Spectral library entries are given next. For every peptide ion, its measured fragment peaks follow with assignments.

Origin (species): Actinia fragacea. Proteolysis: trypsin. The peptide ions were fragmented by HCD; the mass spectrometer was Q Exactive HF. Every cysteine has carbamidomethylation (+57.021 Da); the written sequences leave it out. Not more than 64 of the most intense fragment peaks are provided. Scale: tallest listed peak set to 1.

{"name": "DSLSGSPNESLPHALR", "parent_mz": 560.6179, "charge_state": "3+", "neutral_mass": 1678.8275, "mass_to_charge": [102.056, 110.072, 120.081, 129.103, 130.066, 130.087, 145.061, 147.113, 159.092, 165.103, 173.129, 175.072, 175.119, 185.056, 187.108, 201.124, 203.067, 212.103, 215.103, 215.139, 243.134, 260.197, 270.125, 270.145, 288.135, 288.203, 297.180, 298.140, 316.150, 341.146, 359.240, 373.281, 383.208, 410.168, 428.178, 460.314, 496.299, 518.780, 533.270, 558.794, 567.307, 593.352, 599.793, 600.294, 601.818, 610.822, 620.299, 642.272, 675.404, 682.848, 706.435, 719.367, 790.430, 793.467, 832.451, 901.463, 906.417, 919.472, 922.509, 933.501, 1021.445, 1036.553, 1047.517, 1133.605], "relInt": [0.035, 0.038, 0.104, 0.048, 0.032, 0.041, 0.039, 0.085, 0.062, 0.050, 1.000, 0.123, 0.096, 0.041, 0.036, 0.305, 0.128, 0.116, 0.031, 0.033, 0.029, 0.070, 0.032, 0.060, 0.029, 0.037, 0.048, 0.144, 0.041, 0.106, 0.061, 0.037, 0.027, 0.027, 0.054, 0.048, 0.045, 0.028, 0.026, 0.057, 0.333, 0.556, 0.083, 0.084, 0.028, 0.032, 0.075, 0.029, 0.052, 0.035, 0.075, 0.071, 0.181, 0.202, 0.075, 0.074, 0.061, 0.449, 0.132, 0.041, 0.071, 0.115, 0.029, 0.078], "assignment": ["imm. E", "imm. H", "", "", "", "", "", "", "", "", "", "a2", "y1", "b2-H2O", "", "", "b2", "", "", "", "", "", "", "", "", "y2", "y5^2", "b3-H2O", "b3", "int PNE", "y3", "", "", "", "int SPNE", "", "y4", "y9^2", "", "y10-NH3^2", "y10^2", "y5", "", "", "y11-H2O^2", "y11^2", "", "", "", "y13^2", "y6", "", "", "y7", "", "", "", "", "y8", "", "", "y9", "", "y10"]}
Confidence: 99%

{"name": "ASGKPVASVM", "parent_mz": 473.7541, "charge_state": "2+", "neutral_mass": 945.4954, "mass_to_charge": [101.071, 102.055, 104.053, 110.071, 120.080, 129.102, 130.086, 131.081, 133.031, 136.075, 143.117, 147.112, 150.058, 157.096, 158.092, 159.076, 159.112, 169.133, 171.112, 173.128, 175.118, 185.091, 186.123, 187.107, 187.143, 197.128, 200.139, 201.068, 201.122, 219.079, 228.133, 229.128, 230.077, 247.074, 249.125, 268.164, 274.186, 283.138, 285.154, 299.170, 307.142, 326.182, 337.185, 340.688, 344.191, 351.682, 355.195, 436.253, 454.263, 456.254, 491.264, 522.303, 540.311, 605.303, 609.331, 611.346, 649.306, 680.369, 698.379, 702.356, 745.421, 762.391, 797.447, 835.365], "relInt": [0.060, 0.076, 0.389, 0.130, 0.085, 0.277, 0.082, 0.084, 0.276, 0.073, 0.072, 0.105, 1.000, 0.052, 0.069, 0.127, 0.099, 0.070, 0.057, 0.180, 0.353, 0.059, 0.161, 0.067, 0.059, 0.086, 0.136, 0.077, 0.096, 0.079, 0.138, 0.099, 0.069, 0.061, 0.146, 0.141, 0.096, 0.100, 0.070, 0.061, 0.108, 0.062, 0.086, 0.050, 0.076, 0.197, 0.107, 0.080, 0.053, 0.171, 0.063, 0.059, 0.138, 0.120, 0.054, 0.144, 0.104, 0.384, 0.456, 0.198, 0.082, 0.049, 0.089, 0.051], "assignment": ["", "", "imm. M", "", "", "", "", "a2", "", "", "", "", "y1", "", "", "b2", "", "", "", "", "", "", "", "", "", "", "", "", "", "", "", "", "", "", "y2", "int PVA", "", "", "", "", "", "b4-H2O", "", "b8-H2O^2", "b4", "", "int PVAS", "", "int PVASV", "", "", "b6-H2O", "b6", "", "", "b7", "", "b8-H2O", "b8", "", "", "", "b9", ""]}
Confidence: 99%

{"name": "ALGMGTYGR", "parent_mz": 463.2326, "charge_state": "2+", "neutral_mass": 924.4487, "mass_to_charge": [101.071, 102.056, 104.053, 110.072, 112.087, 113.071, 120.081, 129.103, 130.087, 131.118, 133.043, 136.076, 143.118, 147.113, 157.134, 158.093, 159.077, 159.092, 161.074, 171.113, 171.149, 173.129, 175.119, 185.129, 189.069, 199.144, 211.097, 211.144, 215.114, 217.098, 223.144, 232.141, 235.107, 242.150, 246.091, 263.103, 265.119, 275.081, 294.181, 297.192, 307.143, 329.128, 347.139, 378.177, 395.204, 420.243, 432.705, 496.252, 501.314, 535.262, 536.242, 551.214, 553.273, 616.341, 684.313, 697.306, 706.296, 723.321, 724.309, 729.424, 741.333, 751.316, 779.322, 854.419], "relInt": [0.020, 0.024, 0.071, 0.041, 0.021, 0.077, 0.165, 0.088, 0.020, 0.015, 0.026, 0.121, 0.016, 0.042, 0.928, 0.037, 0.018, 0.014, 0.046, 0.024, 0.038, 0.019, 0.093, 0.283, 0.038, 0.021, 0.020, 0.014, 0.028, 0.022, 0.021, 0.030, 0.019, 0.265, 0.013, 0.013, 0.014, 0.013, 0.015, 0.042, 0.019, 0.014, 0.014, 0.047, 0.056, 0.021, 0.036, 0.063, 0.014, 0.039, 0.023, 0.016, 0.452, 0.031, 0.130, 0.016, 0.024, 0.041, 0.053, 0.044, 1.000, 0.013, 0.014, 0.018], "assignment": ["", "", "imm. M", "", "imm. R-NH3", "", "", "", "", "", "", "imm. Y", "int LG-CO", "", "a2", "y1-NH3", "int GT", "", "int GM-CO", "int LG", "", "", "y1", "b2", "int GM", "", "", "", "y2-NH3", "", "", "y2", "", "b3", "int GMG", "", "int TY", "", "", "", "", "", "int GMGT", "y3-NH3", "y3", "", "", "y4", "", "y5-H2O", "y5-NH3", "", "y5", "", "y6", "", "", "y7-H2O", "y7-NH3", "", "y7", "", "", "y8"]}
Confidence: 99%

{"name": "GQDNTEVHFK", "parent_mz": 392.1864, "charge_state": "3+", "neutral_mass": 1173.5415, "mass_to_charge": [102.055, 104.053, 110.071, 120.080, 124.039, 127.086, 129.065, 129.102, 130.086, 136.075, 141.065, 147.112, 152.033, 155.081, 169.060, 175.118, 181.060, 185.055, 186.086, 199.070, 202.081, 204.133, 210.179, 213.049, 216.123, 227.064, 230.076, 237.134, 257.138, 265.656, 276.169, 284.086, 285.133, 294.180, 296.087, 313.113, 319.160, 321.172, 355.825, 361.828, 366.175, 374.831, 380.166, 380.701, 380.833, 384.201, 420.203, 424.144, 428.717, 429.209, 431.237, 460.237, 467.224, 477.716, 486.723, 498.263, 513.240, 530.305, 548.242, 550.751, 629.302, 641.339, 659.346, 760.393], "relInt": [0.458, 0.182, 1.000, 0.310, 0.142, 0.218, 0.574, 0.721, 0.315, 0.347, 0.305, 0.552, 0.399, 0.408, 0.863, 0.168, 0.136, 0.329, 0.644, 0.122, 0.130, 0.152, 0.242, 0.127, 0.183, 0.215, 0.393, 0.367, 0.144, 0.121, 0.136, 0.133, 0.317, 0.973, 0.142, 0.168, 0.140, 0.158, 0.128, 0.123, 0.212, 0.123, 0.158, 0.193, 0.188, 0.179, 0.160, 0.145, 0.143, 0.320, 0.878, 0.121, 0.141, 0.161, 0.138, 0.589, 0.203, 0.874, 0.345, 0.171, 0.122, 0.234, 0.627, 0.581], "assignment": ["imm. E", "", "imm. H", "imm. F", "", "", "", "y1-H2O", "y1-NH3", "", "", "y1", "", "", "b2-NH3", "", "", "", "b2", "", "int DN-CO", "", "", "", "y3^2", "", "int DN", "int VH", "int HF-CO", "y4^2", "y2-H2O", "b3-NH3", "int HF", "y2", "", "", "", "y5-H2O^2", "", "", "int EVH", "", "", "y6^2", "", "int VHF", "", "", "y7-H2O^2", "y7-NH3^2", "y3", "", "int TEVH", "", "y8-NH3^2", "", "int EVHF", "y4", "", "y9-NH3^2", "", "y5-H2O", "y5", "y6"]}
Confidence: 99%

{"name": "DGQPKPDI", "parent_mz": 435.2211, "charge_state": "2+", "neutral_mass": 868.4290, "mass_to_charge": [101.071, 110.071, 120.080, 127.050, 129.065, 129.102, 130.050, 130.086, 132.101, 136.075, 143.117, 145.060, 147.076, 147.112, 155.044, 156.076, 159.112, 172.071, 173.055, 175.071, 175.118, 185.055, 185.091, 186.086, 186.123, 187.143, 190.081, 197.127, 201.123, 202.106, 203.065, 213.086, 226.154, 231.096, 235.107, 247.128, 248.159, 256.091, 263.101, 266.076, 283.103, 301.113, 310.173, 328.688, 340.190, 344.180, 438.232, 472.275, 482.258, 506.245, 507.246, 522.312, 549.263, 559.315, 569.326, 580.377, 595.340, 605.310, 606.316, 656.367, 666.377, 680.359, 721.309, 738.335], "relInt": [0.384, 0.285, 0.240, 0.089, 0.068, 0.324, 0.071, 0.054, 0.089, 0.071, 0.043, 0.182, 0.039, 0.101, 0.035, 0.138, 0.046, 0.229, 0.324, 0.088, 0.126, 0.049, 0.048, 0.078, 0.044, 0.040, 0.391, 0.033, 0.043, 0.036, 0.033, 0.229, 0.316, 0.039, 0.278, 0.062, 0.068, 0.040, 0.037, 0.056, 0.072, 0.090, 0.044, 0.059, 0.069, 1.000, 0.064, 0.068, 0.086, 0.041, 0.054, 0.038, 0.036, 0.039, 0.412, 0.034, 0.045, 0.036, 0.098, 0.036, 0.039, 0.047, 0.033, 0.042], "assignment": ["imm. Q", "", "", "", "", "", "", "", "y1", "", "", "a2", "", "", "b2-H2O", "", "", "", "b2", "", "", "", "", "", "", "", "", "", "", "", "", "", "", "", "", "y2", "", "", "", "", "b3-H2O", "b3", "", "", "y6-H2O^2", "y3", "int PKPD", "y4", "", "", "", "", "", "", "y5", "", "", "", "", "", "", "y6-NH3", "b7-NH3", "b7"]}
Confidence: 99%